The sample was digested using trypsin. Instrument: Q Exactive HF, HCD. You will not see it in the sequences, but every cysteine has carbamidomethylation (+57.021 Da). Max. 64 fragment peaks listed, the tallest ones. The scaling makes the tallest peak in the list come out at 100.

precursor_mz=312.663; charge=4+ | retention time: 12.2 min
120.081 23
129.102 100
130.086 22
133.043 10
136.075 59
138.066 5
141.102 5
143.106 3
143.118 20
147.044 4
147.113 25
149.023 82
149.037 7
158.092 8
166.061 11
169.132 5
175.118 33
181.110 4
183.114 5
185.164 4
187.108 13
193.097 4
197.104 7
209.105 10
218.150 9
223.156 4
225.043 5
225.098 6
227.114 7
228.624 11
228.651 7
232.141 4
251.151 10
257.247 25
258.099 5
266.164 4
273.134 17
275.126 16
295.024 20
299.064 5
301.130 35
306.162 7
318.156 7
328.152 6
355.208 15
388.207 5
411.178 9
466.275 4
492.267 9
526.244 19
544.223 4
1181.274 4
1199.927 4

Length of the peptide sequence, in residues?
It contains 10 residues.

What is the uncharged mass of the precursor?
1246.623 Da, obtained as 4 × (m/z − 1.00728).

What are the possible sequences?
HYQDVLHHAK (99%)

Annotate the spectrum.
m/z 129.102: y1-H2O
m/z 130.086: y1-NH3
m/z 136.075: imm Y
m/z 147.113: y1
m/z 218.150: y2
m/z 273.134: a2
m/z 301.130: b2
m/z 355.208: y3
m/z 388.207: internal LHH
m/z 411.178: b3-H2O
m/z 492.267: y4

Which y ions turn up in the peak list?
y1, y2, y3 and y4.

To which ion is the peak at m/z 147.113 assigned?
The signal at m/z 147.113 corresponds to y1, namely the last residue (K), charge 1+.

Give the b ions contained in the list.
b2.

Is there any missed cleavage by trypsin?
Count: 0.